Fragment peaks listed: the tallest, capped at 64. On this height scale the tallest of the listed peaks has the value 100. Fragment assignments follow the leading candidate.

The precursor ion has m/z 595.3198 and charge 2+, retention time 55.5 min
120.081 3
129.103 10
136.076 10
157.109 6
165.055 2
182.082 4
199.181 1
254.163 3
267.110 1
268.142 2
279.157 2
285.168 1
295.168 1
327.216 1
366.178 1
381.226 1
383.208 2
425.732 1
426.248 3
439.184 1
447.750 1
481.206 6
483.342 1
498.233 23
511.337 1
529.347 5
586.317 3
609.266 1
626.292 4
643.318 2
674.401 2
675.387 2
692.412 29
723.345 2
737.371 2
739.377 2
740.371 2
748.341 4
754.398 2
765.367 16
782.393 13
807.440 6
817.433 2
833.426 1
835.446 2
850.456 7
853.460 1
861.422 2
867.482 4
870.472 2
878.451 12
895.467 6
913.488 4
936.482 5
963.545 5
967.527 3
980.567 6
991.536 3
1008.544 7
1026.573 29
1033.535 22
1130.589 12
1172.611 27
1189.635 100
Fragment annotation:
182.082 → y1
295.168 → y2
692.412 → y5
807.440 → y6
936.482 → y7
1033.535 → y8
254.163 → b2
383.208 → b3
498.233 → b4
626.292 → b5
782.393 → b6
675.387 → y5-NH3
366.178 → b3-NH3
481.206 → b4-NH3
609.266 → b5-NH3
765.367 → b6-NH3
878.451 → b7-NH3
991.536 → b8-NH3
754.398 → a6
586.317 → precursor-H2O++
1189.635 → precursor
511.337 → int(QRLI)
739.377 → int(PEDQRL)
136.076 → immonium Y
Match: RPEDQRLIY
Assignment confidence: very high, 99%
Intensity explained: 60%
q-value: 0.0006
Protein match: Homocysteine-responsive endoplasmic reticulum-resident ubiquitin-like domain member 1 protein (HERPUD1, Q15011)
Position in protein: 50-58
Taxon: Homo sapiens
Stretches of unproven order: none

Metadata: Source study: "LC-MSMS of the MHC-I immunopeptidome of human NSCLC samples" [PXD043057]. Sample origin: Homo sapiens. Frozen tumor tissue homogenized in CHAPS lysis buffer; MHC I complexes immunoprecipitated with W6/32 antibody beads, acid-eluted, peptides desalted on C18 stage tips; label-free nanoLC-MS/MS (C18, positive mode) on Q Exactive HF or Orbitrap Exploris 480. Conditions of this sample: material: lung tumor tissue; clinical group: non-small cell lung carcinoma; extract: MHC class I immunoprecipitation (W6/32), eluted peptides. Prep note: protease digestion skipped.